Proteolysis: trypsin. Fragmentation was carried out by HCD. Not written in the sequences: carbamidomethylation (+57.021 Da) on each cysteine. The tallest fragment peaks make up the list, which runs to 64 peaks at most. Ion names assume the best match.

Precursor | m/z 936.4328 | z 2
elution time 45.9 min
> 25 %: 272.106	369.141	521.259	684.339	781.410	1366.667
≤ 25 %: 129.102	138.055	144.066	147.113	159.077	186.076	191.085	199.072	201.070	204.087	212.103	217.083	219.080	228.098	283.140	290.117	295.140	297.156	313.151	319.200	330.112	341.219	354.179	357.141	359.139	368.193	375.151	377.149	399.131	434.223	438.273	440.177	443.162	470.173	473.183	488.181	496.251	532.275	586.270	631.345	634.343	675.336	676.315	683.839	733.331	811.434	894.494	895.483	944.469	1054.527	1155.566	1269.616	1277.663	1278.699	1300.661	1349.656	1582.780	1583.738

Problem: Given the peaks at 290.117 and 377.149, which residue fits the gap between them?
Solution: Observed 87.032, residue mass 87.032, matched to serine (S).

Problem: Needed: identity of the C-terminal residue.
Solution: Lysine, written K.

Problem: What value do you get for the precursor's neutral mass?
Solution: 1870.851 Da, found by subtracting 1.00728 from the m/z and multiplying the difference by 2.

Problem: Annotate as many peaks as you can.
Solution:
| m/z | ion |
|---|---|
| 147.113 | y1 +K |
| 319.200 | y3 +TA |
| 434.223 | y4 +D |
| 521.259 | y5 +S |
| 634.343 | y6 +L |
| 781.410 | y7 +F |
| 894.494 | y8 +I |
| 1054.527 | y9 +C |
| 1155.566 | y10 +T |
| 1269.616 | y11 +N |
| 1366.667 | y12 +P |
| 683.839 | y12^2+ |
| 219.080 | b2 +MS |
| 290.117 | b3 +A |
| 377.149 | b4 +S |
| 129.102 | y1-18 |
| 201.070 | b2-18 |
| 272.106 | b3-18 |
| 359.139 | b4-18 |
| 488.181 | b5-18 |
| 191.085 | a2 |
| 159.077 | int(SA) |
| 199.072 | int(SE-18) |
| 212.103 | int(PN) |
| 217.083 | int(SE) |
| 295.140 | int(PNT-18) |
| 313.151 | int(PNT) |
| 375.151 | int(SASE) |
| 473.183 | int(PNTC) |
| 586.270 | int(PNTCI) |
| 733.331 | int(PNTCIF) |

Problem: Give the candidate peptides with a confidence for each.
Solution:
1) MSASEPNTCIFLSDTAK (confident)

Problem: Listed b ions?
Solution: b2, b3 and b4.

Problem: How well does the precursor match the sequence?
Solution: Against the calculated m/z of 936.4293, the error is +3.7 ppm.

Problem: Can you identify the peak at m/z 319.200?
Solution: m/z 319.200 is assigned as y3, that is, the last 3 residues (TAK), charge 1+.